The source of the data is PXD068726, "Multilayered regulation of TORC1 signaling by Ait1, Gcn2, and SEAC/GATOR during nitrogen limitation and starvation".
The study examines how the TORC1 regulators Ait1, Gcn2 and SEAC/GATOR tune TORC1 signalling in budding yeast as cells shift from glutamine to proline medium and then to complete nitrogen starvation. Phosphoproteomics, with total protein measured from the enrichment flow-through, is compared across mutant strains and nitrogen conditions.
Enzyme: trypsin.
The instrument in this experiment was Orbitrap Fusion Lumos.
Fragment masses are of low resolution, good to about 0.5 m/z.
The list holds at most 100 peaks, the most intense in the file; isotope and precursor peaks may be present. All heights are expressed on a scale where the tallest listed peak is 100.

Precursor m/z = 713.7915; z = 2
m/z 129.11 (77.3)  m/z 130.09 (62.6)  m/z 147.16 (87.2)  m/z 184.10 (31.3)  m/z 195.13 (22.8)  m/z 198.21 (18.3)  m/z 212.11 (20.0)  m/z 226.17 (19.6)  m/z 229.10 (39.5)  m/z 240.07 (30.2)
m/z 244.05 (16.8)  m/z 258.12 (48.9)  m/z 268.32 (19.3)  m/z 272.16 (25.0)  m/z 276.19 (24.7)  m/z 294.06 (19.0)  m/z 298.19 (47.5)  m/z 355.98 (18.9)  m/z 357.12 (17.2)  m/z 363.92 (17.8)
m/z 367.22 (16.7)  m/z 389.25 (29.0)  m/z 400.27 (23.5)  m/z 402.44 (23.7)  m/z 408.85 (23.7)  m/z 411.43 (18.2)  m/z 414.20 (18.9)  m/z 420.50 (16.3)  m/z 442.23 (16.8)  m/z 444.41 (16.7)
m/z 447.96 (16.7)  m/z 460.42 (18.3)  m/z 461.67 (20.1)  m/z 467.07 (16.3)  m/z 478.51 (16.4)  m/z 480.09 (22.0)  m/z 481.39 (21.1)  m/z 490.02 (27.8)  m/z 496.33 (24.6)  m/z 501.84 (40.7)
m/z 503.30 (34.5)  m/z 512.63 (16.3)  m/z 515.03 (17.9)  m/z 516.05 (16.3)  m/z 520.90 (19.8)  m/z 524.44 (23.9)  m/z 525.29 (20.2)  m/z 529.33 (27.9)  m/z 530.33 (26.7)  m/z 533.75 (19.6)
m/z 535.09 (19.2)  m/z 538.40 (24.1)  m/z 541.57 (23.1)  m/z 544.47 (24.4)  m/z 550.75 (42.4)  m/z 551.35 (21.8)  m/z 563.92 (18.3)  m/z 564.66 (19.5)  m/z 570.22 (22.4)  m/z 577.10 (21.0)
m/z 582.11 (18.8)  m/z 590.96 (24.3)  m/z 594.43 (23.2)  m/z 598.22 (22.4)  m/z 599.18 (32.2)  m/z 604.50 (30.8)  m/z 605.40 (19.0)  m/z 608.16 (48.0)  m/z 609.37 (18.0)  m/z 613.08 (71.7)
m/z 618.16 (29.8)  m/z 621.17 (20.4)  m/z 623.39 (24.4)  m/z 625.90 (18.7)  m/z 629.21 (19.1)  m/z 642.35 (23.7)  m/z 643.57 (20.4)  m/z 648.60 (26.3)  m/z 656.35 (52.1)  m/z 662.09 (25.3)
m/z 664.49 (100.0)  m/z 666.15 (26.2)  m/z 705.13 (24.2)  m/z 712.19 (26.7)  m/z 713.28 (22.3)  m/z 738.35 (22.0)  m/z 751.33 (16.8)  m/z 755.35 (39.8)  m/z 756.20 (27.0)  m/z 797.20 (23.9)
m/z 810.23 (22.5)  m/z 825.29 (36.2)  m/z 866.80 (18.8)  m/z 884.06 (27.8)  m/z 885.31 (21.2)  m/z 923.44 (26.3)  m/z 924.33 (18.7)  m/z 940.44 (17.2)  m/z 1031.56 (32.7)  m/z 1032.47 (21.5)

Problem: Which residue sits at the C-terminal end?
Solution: Lysine [K].

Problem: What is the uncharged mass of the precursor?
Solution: The value is 1425.568 Da, the product of (m/z − 1.00728) and 2.

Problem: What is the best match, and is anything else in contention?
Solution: NNS[+79.9663]FEHDNLEK
Conf.: secure, 99%

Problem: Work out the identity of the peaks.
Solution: 129.11 y1-H2O, 147.16 y1, 212.11 b2-NH3, 229.10 b2, 276.19 y2, 298.19 b3-H3PO4, 389.25 y3, 503.30 y4, 550.75 y9-H3PO4^2, 664.49 p-H3PO4^2, 738.35 y6-NH3, 755.35 y6, 940.44 b8-H3PO4, 1031.56 y8, 1032.47 y8 iso1

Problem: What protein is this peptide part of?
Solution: Ribosome quality control complex subunit 2 (RQC2, Q12532), residues 778 to 788.

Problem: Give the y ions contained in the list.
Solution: y1, y2, y3, y4, y6 and y8.

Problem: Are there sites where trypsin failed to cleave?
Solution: None present.